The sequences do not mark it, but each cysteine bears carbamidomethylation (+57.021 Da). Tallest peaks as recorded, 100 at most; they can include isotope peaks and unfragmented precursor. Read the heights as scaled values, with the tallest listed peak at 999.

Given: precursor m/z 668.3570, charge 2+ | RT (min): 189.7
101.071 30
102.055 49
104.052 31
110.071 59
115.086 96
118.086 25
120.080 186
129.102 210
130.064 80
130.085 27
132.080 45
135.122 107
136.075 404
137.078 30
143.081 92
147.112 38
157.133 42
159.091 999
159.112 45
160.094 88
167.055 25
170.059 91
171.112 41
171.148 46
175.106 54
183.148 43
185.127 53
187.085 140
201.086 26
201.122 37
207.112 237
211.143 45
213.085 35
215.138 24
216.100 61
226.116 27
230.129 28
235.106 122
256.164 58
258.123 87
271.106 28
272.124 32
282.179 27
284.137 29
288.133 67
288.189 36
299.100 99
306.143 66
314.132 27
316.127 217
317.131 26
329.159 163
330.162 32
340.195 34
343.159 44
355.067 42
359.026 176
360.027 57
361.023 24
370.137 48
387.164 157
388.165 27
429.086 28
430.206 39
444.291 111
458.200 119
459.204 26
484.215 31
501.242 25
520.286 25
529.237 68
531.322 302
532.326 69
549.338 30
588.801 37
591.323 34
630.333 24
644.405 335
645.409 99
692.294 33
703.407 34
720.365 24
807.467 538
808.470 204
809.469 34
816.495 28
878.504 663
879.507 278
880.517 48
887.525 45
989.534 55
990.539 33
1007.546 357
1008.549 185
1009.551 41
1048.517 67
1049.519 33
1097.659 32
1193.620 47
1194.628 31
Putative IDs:
#1 AAWEAYLSRLGV	very high, 99%
Modified residues: none
Chemical formula: C62H94N16O17
Calculated monoisotopic mass: 1334.6983 Da
Mass error: +0.9 ppm
Explained intensity: 69%
Bond coverage: 10 of 11
Fragment annotation: 102.055 -> immonium E, 115.086 -> a2, 118.086 -> y1, 136.075 -> immonium Y, 137.078 -> immonium Y+i, 143.081 -> b2, 159.091 -> immonium W, 160.094 -> immonium W+i, 171.112 -> int. LG, 175.106 -> y2, 201.086 -> int. EA, 201.122 -> int. LS, 230.129 -> int. AW-CO, 258.123 -> int. AW, 288.133 -> int. WE-CO, 288.189 -> y3, 316.127 -> int. WE, 317.131 -> int. WE+i, 329.159 -> b3, 330.162 -> b3+i, 387.164 -> int. AWE, 388.165 -> int. AWE+i, 430.206 -> a4, 444.291 -> y4, 458.200 -> b4, 459.204 -> b4+i, 501.242 -> a5, 520.286 -> int. YLSR, 529.237 -> b5, 531.322 -> y5, 532.326 -> y5+i, 588.801 -> y10-NH3²⁺, 644.405 -> y6, 645.409 -> y6+i, 692.294 -> b6, 807.467 -> y7, 808.470 -> y7+i, 809.469 -> y7+2i, 878.504 -> y8, 879.507 -> y8+i, 880.517 -> y8+2i, 989.534 -> y9-H2O, 990.539 -> y9-H2O+i, 1007.546 -> y9, 1008.549 -> y9+i, 1009.551 -> y9+2i, 1048.517 -> b9, 1049.519 -> b9+i, 1193.620 -> y10, 1194.628 -> y10+i
Looks chimeric with: AYAALAALEKLFPDTPLALDANKKK (4+, m/z 668.88): 147.112 -> y1, 235.106 -> b2, 306.143 -> b3, 703.407 -> y6, 887.525 -> y8, 1097.659 -> y10

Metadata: The specimen is from Homo sapiens. Q-Exactive Plus LC-MS/MS proteomics of cell lysate; S1-S4 are fractions or sample sets, with 'Neg' and 'Pos' probably denoting set labels. Fragmentation | HCD.